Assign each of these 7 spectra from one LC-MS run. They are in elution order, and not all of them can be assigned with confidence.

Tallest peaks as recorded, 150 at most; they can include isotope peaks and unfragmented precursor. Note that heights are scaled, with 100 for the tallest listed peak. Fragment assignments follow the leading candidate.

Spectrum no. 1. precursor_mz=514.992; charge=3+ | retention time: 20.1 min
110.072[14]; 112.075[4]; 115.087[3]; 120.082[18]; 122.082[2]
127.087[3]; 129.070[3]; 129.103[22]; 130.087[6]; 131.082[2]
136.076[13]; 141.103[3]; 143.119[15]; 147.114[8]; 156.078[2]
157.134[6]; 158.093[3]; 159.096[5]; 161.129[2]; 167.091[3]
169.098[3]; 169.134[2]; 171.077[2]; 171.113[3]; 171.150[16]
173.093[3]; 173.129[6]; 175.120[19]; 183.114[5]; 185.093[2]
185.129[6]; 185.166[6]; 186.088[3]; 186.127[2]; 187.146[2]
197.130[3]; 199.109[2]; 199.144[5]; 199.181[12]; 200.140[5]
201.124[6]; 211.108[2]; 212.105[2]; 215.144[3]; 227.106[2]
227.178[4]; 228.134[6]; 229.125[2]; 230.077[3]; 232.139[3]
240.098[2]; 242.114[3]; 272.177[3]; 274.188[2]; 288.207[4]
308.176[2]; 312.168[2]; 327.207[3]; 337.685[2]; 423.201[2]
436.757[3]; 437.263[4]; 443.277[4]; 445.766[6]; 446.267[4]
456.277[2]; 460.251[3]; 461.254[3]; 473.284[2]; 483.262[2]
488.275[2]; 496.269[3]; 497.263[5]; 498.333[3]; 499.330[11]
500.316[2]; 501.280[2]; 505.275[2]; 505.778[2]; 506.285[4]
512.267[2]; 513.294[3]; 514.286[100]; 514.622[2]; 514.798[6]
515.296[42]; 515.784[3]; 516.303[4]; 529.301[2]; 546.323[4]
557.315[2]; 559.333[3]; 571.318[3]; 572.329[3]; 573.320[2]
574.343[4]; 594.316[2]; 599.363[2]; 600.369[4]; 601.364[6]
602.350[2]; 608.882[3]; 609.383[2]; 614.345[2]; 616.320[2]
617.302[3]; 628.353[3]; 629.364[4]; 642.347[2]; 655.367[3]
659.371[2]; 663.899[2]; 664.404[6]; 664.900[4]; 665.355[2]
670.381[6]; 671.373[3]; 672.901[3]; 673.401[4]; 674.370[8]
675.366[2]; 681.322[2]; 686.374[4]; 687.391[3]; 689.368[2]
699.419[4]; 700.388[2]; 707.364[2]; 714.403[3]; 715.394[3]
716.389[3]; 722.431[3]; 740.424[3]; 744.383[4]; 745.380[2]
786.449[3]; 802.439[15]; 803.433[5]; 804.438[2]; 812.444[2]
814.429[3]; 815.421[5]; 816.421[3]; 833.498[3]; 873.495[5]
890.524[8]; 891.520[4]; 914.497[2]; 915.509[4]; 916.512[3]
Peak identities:
110.072	Imm-H
158.093	y1-NH3
171.150	a2
175.120	y1
199.144	b2
288.207	y2
327.207	b3
436.757	y7-H2O^2+
445.766	y7^2+
446.267	y7^2+ iso1
498.333	y4
600.369	y10-NH3^2+
608.882	y10^2+
609.383	y10^2+ iso1
663.899	y11-H2O^2+
664.404	y11-NH3^2+
664.900	y11-NH3^2+ iso1
672.901	y11^2+
673.401	y11^2+ iso1
722.431	y12^2+
873.495	y7-NH3
890.524	y7
891.520	y7 iso1
Candidate: VVQVVKPH[Carbamidomethyl]TPLIR 70% / none of these 30%

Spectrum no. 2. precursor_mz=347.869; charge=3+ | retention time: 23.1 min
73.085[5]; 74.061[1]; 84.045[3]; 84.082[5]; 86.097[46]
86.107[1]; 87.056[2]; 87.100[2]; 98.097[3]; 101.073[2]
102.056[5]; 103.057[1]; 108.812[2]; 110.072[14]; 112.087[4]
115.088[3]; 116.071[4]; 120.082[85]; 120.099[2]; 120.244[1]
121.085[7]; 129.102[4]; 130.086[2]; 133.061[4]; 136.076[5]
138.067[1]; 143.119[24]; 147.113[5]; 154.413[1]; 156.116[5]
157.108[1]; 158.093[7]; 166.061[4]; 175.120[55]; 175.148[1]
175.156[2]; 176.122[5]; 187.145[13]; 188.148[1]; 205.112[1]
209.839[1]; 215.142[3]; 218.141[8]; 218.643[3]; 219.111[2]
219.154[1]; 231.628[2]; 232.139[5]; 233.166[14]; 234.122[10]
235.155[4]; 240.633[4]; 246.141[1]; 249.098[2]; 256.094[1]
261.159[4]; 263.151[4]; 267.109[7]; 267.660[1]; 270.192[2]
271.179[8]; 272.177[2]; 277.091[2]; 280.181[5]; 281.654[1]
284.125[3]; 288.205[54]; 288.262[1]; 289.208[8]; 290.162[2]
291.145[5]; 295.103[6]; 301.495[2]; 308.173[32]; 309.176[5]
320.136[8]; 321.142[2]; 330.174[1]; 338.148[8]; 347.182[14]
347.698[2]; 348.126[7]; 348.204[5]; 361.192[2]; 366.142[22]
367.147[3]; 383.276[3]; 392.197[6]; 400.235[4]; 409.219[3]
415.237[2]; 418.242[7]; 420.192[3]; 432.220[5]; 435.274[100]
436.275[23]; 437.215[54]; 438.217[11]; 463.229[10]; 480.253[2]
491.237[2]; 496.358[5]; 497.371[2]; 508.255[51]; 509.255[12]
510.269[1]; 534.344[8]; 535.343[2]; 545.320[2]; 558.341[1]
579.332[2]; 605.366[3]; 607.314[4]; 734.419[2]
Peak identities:
84.045	Imm-E-H2O
86.097	Imm-L/I
87.100	Imm-L/I iso1
102.056	Imm-E
110.072	Imm-H
112.087	Imm-R-NH3
120.082	Imm-F
121.085	Imm-F iso1
143.119	a1
157.108	y1-H2O
158.093	y1-NH3
175.120	y1
176.122	y1 iso1
218.141	y3^2+
218.643	y3^2+ iso1
219.111	b3^2+
233.166	internal FL-CO
249.098	internal HE-H2O
261.159	internal FL
267.109	internal HE
270.192	y2-H2O
271.179	y2-NH3
280.181	a2
288.205	y2
289.208	y2 iso1
290.162	b2-H2O
308.173	b2
309.176	b2 iso1
320.136	internal HEA-H2O
321.142	internal HEA-H2O iso1
338.148	internal HEA
409.219	a3
418.242	y3-NH3
435.274	y3
436.275	y3 iso1
437.215	b3
438.217	b3 iso1
508.255	b4
509.255	b4 iso1
534.344	y4
535.343	y4 iso1
607.314	b5
734.419	y6
Candidate: [Carbamidomethyl]-LHEAVFLR 55% / LH[Carbamidomethyl]EAVFLR 20% / none of these 25%
These differ only in where the modification sits.

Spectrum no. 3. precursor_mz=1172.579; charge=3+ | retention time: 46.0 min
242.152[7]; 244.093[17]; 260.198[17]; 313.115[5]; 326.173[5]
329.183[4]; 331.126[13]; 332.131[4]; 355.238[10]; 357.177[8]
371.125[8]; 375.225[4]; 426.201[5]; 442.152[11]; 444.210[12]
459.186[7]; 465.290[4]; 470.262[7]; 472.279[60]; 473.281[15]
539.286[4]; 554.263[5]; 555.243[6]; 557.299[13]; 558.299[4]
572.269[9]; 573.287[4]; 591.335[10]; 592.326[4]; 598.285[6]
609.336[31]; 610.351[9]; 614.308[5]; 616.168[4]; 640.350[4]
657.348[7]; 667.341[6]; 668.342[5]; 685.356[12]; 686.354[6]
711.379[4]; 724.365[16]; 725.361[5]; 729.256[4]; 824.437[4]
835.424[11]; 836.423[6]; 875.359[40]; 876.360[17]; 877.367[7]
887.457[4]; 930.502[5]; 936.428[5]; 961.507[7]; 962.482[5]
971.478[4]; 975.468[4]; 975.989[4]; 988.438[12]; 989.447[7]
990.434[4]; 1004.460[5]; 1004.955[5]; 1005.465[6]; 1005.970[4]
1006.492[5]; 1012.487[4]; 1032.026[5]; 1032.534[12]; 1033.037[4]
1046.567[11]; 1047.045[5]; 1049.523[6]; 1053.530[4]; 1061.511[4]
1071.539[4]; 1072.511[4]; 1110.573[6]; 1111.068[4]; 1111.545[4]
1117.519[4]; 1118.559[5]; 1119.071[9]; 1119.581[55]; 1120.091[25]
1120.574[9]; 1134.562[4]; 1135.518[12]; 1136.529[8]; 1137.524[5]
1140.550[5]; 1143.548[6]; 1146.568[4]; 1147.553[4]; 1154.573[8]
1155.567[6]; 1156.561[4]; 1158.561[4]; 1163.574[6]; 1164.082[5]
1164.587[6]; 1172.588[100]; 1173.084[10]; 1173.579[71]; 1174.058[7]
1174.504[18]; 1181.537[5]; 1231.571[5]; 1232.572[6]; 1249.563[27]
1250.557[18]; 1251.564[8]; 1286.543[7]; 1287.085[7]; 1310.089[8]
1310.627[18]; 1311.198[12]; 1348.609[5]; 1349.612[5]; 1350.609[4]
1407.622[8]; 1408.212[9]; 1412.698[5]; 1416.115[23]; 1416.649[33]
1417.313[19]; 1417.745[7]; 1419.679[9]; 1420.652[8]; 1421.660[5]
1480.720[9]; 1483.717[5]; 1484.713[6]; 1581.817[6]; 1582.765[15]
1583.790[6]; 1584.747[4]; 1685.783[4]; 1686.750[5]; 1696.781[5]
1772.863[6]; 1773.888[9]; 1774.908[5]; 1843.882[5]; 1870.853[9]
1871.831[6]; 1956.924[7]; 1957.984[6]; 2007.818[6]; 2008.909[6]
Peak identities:
260.198	y2
313.115	internal QDS-H2O
326.173	internal PDI
329.183	internal TLN
331.126	internal QDS
332.131	internal QDS iso1
355.238	b3
357.177	internal LQD
375.225	y3
444.210	internal LQDS
470.262	b4
472.279	y4
473.281	y4 iso1
539.286	b5-H2O
557.299	b5
558.299	b5 iso1
591.335	y5-H2O
598.285	internal PDGTLN
609.336	y5
614.308	b6
667.341	b7-H2O
668.342	b7-H2O iso1
685.356	b7
686.354	b7 iso1
724.365	y6
875.359	y7
876.360	y7 iso1
877.367	y7 iso2
975.989	b19-NH3^2+
988.438	y8
989.447	y8 iso1
1004.460	y17^2+
1004.955	y17^2+ iso1
1005.465	y17^2+ iso2
1005.970	y17^2+ iso3
1117.519	y9-H2O
1135.518	y9
1136.529	y9 iso1
1137.524	y9 iso2
1231.571	y10-H2O
1232.572	y10-H2O iso1
1249.563	y10
1250.557	y10 iso1
1251.564	y10 iso2
1348.609	y11
1349.612	y11 iso1
1350.609	y11 iso2
1419.679	y12
1685.783	y14
1870.853	y16
Candidate: LLQDSGAPDGTLNIIHGQHEAVNFIC[Trioxidation]DHPDIK 90%
Formula: C151H235N43O52S; Bond coverage: 19 of 31; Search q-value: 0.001

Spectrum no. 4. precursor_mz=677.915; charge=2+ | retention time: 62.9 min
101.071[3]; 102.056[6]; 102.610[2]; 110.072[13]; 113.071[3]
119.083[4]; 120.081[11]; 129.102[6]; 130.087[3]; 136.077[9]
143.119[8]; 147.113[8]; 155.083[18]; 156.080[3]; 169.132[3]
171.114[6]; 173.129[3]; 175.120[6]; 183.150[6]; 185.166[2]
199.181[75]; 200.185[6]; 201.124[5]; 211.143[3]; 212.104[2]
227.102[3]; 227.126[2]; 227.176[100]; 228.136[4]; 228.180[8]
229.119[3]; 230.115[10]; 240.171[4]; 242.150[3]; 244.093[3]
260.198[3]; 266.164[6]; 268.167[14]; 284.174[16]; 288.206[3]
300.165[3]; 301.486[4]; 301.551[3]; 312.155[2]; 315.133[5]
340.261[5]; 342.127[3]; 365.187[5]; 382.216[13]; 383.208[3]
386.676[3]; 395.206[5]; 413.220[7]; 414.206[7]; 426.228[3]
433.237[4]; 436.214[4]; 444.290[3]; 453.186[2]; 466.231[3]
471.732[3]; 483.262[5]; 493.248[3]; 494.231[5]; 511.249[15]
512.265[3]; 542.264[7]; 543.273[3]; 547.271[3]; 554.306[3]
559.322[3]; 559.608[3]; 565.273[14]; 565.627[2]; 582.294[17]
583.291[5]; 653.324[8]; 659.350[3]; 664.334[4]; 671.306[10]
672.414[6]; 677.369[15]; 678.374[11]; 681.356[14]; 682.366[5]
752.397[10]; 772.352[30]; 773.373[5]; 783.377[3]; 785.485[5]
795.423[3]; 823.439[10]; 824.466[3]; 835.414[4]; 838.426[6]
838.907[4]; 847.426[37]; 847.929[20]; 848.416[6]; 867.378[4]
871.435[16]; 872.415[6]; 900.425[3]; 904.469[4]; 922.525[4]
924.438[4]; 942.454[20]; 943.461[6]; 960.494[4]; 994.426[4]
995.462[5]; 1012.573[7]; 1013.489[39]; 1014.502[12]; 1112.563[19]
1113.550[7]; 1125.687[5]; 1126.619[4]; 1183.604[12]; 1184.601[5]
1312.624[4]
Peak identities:
101.071	Imm-Q
175.120	y1
212.104	b2-H2O
230.115	b2
288.206	y2
444.290	y3
559.322	y4
672.414	y5
785.485	y6
1125.687	y9
Candidate: TQLNLLLDK[Formyl]LR 35% / none of these 65%

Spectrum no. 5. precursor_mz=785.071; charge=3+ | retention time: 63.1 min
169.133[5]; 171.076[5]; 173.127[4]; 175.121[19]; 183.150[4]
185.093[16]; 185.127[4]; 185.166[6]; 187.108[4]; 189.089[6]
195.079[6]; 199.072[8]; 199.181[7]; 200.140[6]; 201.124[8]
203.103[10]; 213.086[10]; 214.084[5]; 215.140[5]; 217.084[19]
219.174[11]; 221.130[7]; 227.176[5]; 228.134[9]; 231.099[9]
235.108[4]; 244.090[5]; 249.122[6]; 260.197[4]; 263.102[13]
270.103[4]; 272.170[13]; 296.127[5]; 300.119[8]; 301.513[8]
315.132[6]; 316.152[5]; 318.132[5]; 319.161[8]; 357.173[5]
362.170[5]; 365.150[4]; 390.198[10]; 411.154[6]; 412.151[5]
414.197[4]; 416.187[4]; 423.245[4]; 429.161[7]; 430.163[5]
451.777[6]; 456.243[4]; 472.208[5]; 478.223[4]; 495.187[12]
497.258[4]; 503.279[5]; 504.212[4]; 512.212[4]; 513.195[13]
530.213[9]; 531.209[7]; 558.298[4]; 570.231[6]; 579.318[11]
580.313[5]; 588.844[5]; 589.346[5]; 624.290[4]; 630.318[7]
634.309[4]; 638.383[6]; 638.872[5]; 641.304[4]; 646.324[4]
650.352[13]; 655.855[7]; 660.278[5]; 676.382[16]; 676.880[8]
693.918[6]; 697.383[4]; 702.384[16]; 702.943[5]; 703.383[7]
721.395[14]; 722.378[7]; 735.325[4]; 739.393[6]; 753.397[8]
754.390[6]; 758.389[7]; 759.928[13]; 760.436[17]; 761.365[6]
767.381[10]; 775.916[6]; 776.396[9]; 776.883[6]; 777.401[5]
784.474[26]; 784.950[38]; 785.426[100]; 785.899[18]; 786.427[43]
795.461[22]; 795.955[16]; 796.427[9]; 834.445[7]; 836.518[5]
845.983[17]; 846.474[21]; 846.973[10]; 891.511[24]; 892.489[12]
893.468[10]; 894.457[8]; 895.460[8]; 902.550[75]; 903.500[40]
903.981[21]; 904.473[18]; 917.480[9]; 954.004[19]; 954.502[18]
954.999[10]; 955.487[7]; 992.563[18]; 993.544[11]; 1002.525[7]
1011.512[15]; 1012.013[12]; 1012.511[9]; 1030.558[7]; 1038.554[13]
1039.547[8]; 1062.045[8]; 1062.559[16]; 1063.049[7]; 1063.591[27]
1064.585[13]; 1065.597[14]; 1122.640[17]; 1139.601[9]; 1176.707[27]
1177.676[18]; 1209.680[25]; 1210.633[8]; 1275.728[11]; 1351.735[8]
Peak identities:
203.103	a2
213.086	b2-H2O
231.099	b2
300.119	internal TTD-H2O
315.132	internal ADQ
318.132	internal TTD
319.161	y3
357.173	internal LAGD
390.198	y4
414.197	internal ADQV
429.161	b4-H2O
456.243	internal DQVI
503.279	y5
530.213	b5-H2O
588.844	y11^2+
589.346	y11^2+ iso1
638.383	y12^2+
759.928	y14^2+
760.436	y14^2+ iso1
795.461	y15^2+
845.983	y16^2+
903.500	y17^2+
954.004	y18^2+
954.502	y18^2+ iso1
954.999	y18^2+ iso2
992.563	y9
1002.525	y19-H2O^2+
1011.512	y19^2+
1012.013	y19^2+ iso1
1012.511	y19^2+ iso2
1062.045	y20^2+
1176.707	y11
Candidate: ETTDTDTADQVIASFK[Dimethyl]VLAGDK 85% / none of these 15%
Formula: C101H165N25O39; Bond coverage: 13 of 21; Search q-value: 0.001

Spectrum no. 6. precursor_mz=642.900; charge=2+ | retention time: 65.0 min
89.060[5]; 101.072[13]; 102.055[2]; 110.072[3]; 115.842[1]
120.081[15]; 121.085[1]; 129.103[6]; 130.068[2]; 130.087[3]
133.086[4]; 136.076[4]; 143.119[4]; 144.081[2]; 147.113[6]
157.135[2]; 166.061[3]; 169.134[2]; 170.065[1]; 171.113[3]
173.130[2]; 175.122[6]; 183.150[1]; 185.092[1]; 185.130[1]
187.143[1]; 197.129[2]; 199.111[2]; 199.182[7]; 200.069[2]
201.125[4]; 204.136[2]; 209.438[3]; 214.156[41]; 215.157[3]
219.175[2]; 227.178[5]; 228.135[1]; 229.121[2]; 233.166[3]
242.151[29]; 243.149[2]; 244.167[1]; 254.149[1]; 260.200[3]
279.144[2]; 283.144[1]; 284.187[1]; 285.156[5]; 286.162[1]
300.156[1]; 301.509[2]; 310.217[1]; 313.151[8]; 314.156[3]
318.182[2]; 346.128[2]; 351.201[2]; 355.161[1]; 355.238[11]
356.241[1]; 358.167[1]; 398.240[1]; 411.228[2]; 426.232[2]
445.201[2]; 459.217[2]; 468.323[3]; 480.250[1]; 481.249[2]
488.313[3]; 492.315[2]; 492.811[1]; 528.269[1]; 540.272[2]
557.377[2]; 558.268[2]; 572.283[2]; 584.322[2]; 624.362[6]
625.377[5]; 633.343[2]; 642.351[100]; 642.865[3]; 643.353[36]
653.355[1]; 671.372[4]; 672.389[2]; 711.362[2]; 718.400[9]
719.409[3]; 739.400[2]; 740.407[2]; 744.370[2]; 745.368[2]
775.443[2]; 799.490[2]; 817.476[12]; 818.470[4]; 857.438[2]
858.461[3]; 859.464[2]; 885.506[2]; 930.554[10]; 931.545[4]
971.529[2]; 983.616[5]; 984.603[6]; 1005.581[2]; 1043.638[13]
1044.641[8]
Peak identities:
101.072	a1
102.055	Imm-E
129.103	y1-H2O
130.087	y1-NH3
147.113	y1
173.130	internal VT-CO
199.182	internal LL-CO
201.125	internal VT
214.156	a2
227.178	internal LL
229.121	internal DI
242.151	b2
260.200	y2
346.128	internal TED
355.238	b3
356.241	b3 iso1
468.323	b4
488.313	y4
718.400	y6
719.409	y6 iso1
817.476	y7
930.554	y8
1043.638	y9
1044.641	y9 iso1
Candidate: [Carbamidomethyl]-ALLLVTEDILK 70% / none of these 30%

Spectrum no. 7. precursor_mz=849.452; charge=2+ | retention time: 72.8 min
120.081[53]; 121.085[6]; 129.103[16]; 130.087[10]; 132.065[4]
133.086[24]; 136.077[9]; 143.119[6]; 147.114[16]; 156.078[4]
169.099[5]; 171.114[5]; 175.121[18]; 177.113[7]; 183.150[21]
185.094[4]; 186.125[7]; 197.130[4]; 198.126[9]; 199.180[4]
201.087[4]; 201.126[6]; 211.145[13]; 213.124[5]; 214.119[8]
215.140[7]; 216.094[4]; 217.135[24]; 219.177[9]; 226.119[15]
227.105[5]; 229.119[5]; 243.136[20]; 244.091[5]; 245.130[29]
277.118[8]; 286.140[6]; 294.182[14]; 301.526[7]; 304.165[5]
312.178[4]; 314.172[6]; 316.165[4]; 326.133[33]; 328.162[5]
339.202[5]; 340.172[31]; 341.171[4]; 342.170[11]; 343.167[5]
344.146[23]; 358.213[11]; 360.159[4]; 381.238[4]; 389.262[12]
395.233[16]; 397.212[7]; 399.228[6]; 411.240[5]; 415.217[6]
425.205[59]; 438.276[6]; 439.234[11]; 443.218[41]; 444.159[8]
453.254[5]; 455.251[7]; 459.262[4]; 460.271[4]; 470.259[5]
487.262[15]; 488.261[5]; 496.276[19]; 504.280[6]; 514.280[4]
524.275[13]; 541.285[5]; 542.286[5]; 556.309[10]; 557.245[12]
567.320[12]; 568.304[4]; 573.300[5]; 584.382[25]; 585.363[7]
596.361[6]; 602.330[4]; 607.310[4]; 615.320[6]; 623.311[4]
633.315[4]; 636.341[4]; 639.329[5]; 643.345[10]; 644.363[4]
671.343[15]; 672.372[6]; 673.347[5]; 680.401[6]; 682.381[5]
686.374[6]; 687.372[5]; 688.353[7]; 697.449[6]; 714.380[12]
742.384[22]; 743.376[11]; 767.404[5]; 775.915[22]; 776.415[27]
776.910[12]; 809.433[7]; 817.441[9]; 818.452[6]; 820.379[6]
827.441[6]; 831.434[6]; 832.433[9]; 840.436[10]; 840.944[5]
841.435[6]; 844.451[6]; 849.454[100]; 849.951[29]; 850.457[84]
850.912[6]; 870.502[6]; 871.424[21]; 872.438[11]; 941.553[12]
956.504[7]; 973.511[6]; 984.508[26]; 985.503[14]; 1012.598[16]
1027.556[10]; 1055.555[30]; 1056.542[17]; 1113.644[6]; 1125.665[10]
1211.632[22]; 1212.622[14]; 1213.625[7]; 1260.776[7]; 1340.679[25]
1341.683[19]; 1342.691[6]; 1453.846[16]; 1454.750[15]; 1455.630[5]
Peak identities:
120.081	Imm-F
121.085	Imm-F iso1
129.103	y1-H2O
130.087	y1-NH3
147.114	y1
217.135	a2
245.130	b2
294.182	y2
314.172	internal ALE
358.213	b3
395.233	y3
399.228	internal LEK[Formyl]
459.262	a4
487.262	b4
488.261	b4 iso1
496.276	internal PLEK[Formyl]
514.280	b9^2+
524.275	y4
567.320	internal PLEK[Formyl]A
643.345	b5
671.343	y5
680.401	internal PLEK[Formyl]AL
714.380	b6
742.384	y6
767.404	y13-NH3^2+
775.915	y13^2+
776.415	y13^2+ iso1
776.910	y13^2+ iso2
840.436	parent-H2O^2+
840.944	parent-H2O^2+ iso1
871.424	y7
956.504	b8
984.508	y8
985.503	y8 iso1
1027.556	b9
1055.555	y9
1211.632	y10
1340.679	y11
1341.683	y11 iso1
1342.691	y11 iso2
Candidate: FPLEK[Formyl]ALEAFETFK 90%
Formula: C82H120N16O23; Bond coverage: 13 of 13; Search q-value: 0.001

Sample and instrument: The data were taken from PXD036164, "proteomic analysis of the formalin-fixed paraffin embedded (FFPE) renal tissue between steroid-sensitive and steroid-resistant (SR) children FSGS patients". The sample was obtained from Homo sapiens. Conditions of this sample: material: kidney biopsy, formalin-fixed paraffin-embedded; clinical group: focal segmental glomerulosclerosis (children). Digestion enzyme: trypsin. Which instrument and fragmentation? Q Exactive HF and HCD.